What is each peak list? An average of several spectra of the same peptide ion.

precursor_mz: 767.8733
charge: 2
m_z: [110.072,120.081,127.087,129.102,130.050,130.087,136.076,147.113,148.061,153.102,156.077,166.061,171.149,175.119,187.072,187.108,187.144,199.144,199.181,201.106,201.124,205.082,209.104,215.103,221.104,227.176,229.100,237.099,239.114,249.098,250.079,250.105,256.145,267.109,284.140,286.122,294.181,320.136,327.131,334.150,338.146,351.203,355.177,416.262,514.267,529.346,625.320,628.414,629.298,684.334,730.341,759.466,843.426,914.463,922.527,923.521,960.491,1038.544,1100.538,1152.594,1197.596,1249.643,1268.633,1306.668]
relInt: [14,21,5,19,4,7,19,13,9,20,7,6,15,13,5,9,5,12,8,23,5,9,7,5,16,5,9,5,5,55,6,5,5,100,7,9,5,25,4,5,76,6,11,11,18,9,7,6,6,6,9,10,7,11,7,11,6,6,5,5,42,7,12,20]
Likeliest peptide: PMGPN[Deamidated]DYMVIGLAR
Certainty: 99%
Modifications: deamidation on N5; Chemical formula: C67H107N17O20S2; Monoisotopic mass: 1533.7320 Da; Matched intensity: 18%; Bonds covered: 9 of 13; Order taken from the database: P1-M2, N5-D6, G11-A13
Fragment matches: 136.08 = imm Y | 175.12 = y1 | 201.11 = a2 | 229.10 = b2 | 286.12 = b3 | 416.26 = y4 | 529.35 = y5 | 625.32 = y11 2+ | 628.41 = y6 | 759.47 = y7 | 922.53 = y8 | 1152.59 = y10 | 1249.64 = y11 | 1306.67 = y12
Probable second peptide in the scan: EHAPWALTDYGFK, charge 2, m/z 767.87; its peaks: 147.11 = y1 | 267.11 = b2 | 294.18 = y2 | 338.15 = b3 | 351.20 = y3 | 514.27 = y4 | 629.30 = y5 | 730.34 = y6 | 843.43 = y7 | 914.46 = y8 | 1100.54 = y9 | 1197.60 = y10 | 1268.63 = y11

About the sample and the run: Source species: Escherichia coli. Fragmentation | HCD.